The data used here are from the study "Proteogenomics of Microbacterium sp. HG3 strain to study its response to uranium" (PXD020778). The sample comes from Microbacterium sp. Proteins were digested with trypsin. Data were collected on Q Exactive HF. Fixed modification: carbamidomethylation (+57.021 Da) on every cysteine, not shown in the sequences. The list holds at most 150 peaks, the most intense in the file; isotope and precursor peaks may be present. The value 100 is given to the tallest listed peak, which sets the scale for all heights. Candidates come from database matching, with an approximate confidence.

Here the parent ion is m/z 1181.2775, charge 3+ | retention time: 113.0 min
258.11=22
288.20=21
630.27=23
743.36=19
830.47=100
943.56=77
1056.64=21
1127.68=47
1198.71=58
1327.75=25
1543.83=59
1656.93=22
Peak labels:
y7: 830.47
y8: 943.56
y14: 1543.83
y11: 1198.71
y10: 1127.68
y12: 1327.75
b7: 630.27
y15: 1656.93
int(EQ): 258.11
y9: 1056.64
y2: 288.20
b8: 743.36
Best match: ADSVDAALAASAGDKSVEQVISEEAAIIGEKVELR (prob. 90%)
Modifications: none; Formula: C150H253N41O57; Monoisotopic mass: 3540.8159 Da; Precursor error: -1.5 ppm; Share of listed intensity explained: 100%; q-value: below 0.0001